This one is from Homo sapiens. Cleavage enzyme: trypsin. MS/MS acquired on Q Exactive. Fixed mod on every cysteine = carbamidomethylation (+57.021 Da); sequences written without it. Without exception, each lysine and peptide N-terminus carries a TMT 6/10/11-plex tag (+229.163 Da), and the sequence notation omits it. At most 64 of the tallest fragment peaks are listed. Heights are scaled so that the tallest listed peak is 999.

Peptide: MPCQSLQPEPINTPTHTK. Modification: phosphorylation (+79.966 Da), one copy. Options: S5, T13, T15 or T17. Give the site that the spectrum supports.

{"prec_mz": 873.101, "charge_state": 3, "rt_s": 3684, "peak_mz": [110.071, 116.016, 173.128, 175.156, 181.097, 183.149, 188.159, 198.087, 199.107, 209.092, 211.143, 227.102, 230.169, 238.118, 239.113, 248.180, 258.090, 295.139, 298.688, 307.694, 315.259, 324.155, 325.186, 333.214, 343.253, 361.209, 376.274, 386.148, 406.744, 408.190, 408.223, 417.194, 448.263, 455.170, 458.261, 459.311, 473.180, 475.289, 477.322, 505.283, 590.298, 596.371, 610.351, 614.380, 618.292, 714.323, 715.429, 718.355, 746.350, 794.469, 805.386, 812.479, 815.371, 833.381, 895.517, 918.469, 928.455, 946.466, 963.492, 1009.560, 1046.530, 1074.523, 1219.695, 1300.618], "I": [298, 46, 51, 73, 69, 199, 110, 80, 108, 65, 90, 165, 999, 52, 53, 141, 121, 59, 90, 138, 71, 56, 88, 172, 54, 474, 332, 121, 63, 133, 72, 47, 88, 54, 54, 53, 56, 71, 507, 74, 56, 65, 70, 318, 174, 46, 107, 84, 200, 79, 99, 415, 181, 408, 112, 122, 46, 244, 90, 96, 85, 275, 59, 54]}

The signal assigned to y_5²⁺ at 406.744, y_4 at 715.429 and y_5 at 812.479 is compatible with T13 and not with T15. The observation of y_2 at 477.322, y_3 at 614.380 and y_5 at 812.479 is consistent with T13 and inconsistent with T17. It is T13, and not S5, that fits b_5 at 833.381, b_6 at 946.466 and b_7 at 1074.523. The modification resides on T13; written in full, MPCQSLQPEPINT[Phospho]PTHTK.

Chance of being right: 0.99
Annotated peaks: immonium H (110.07), int. PT-H2O (181.10), int. PI-CO (183.15), int. PT (199.11), int. PE-H2O (209.09), int. PI (211.14), int. PE (227.10), cleaved tag (230.17), int. TH (239.11), int. PC (258.09), y_3-H2O²⁺ (298.69), y_3²⁺ (307.69), int. PEP (324.16), int. PIN (325.19), a_1 (333.21), b_1 (361.21), y_1 (376.27), int. PCQ (386.15), y_5²⁺ (406.74), y_6-H3PO4²⁺ (448.26), b_2 (458.26), y_2-H2O (459.31), int. PCQS (473.18), y_2 (477.32), y_7-H3PO4²⁺ (505.28), a_3 (590.30), y_3-H2O (596.37), y_9-H3PO4²⁺ (610.35), y_3 (614.38), b_3 (618.29), int. PCQSLQ (714.32), y_4 (715.43), a_4 (718.36), b_4 (746.35), y_5-H2O (794.47), a_5 (805.39), y_5 (812.48), b_5-H2O (815.37), b_5 (833.38), y_6-H3PO4 (895.52), a_6 (918.47), b_6-H2O (928.46), b_6 (946.47), y_7-H3PO4 (1009.56), a_7 (1046.53), b_7 (1074.52), y_9-H3PO4 (1219.70), b_9 (1300.62)